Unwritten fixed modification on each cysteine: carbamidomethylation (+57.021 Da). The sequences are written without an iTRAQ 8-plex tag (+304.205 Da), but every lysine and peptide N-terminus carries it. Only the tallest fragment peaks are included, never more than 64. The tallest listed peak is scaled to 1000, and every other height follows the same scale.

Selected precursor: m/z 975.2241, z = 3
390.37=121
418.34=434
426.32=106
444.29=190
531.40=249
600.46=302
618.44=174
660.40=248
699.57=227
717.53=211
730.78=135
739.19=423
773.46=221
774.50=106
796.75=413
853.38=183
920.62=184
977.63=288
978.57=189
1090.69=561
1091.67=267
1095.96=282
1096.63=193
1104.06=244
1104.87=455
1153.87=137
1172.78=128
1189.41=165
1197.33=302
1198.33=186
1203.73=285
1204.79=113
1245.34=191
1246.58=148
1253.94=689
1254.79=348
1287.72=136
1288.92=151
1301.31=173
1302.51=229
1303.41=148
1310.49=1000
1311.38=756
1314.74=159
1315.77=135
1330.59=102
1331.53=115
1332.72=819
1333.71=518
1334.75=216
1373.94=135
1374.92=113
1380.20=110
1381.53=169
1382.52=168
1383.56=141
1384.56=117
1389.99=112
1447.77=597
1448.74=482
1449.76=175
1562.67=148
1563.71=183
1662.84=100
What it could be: {"ILSVP(ox)KVDDEILGFISEATPR": "70%", "anything else": "30%"}
Observed mass: 2922.650 Da
Explained peaks: [(390.37, "a_1"), (418.34, "b_1"), (426.32, "y_4-H2O"), (444.29, "y_4"), (531.40, "b_2"), (600.46, "b_3-H2O"), (618.44, "b_3"), (660.40, "y_6"), (699.57, "b_4-H2O"), (717.53, "b_4"), (739.19, "b_8(2+)"), (773.46, "y_7"), (774.50, "y_7 iso1"), (796.75, "b_9(2+)"), (920.62, "y_8"), (977.63, "y_9"), (978.57, "y_9 iso1"), (1090.69, "y_10"), (1091.67, "y_10 iso1"), (1104.06, "y_17(2+)"), (1153.87, "y_18(2+)"), (1197.33, "y_19(2+)"), (1203.73, "y_11"), (1204.79, "y_11 iso1"), (1253.94, "y_20(2+)"), (1314.74, "y_12-H2O"), (1315.77, "y_12-H2O iso1"), (1332.72, "y_12"), (1333.71, "y_12 iso1"), (1447.77, "y_13"), (1448.74, "y_13 iso1"), (1562.67, "y_14")]

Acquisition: The sample was sourced from Rattus rattus. Digest: trypsin. The peptide ions were fragmented by CID; the mass spectrometer was LTQ Orbitrap Velos. Expect fragment mass errors of up to 0.5 m/z.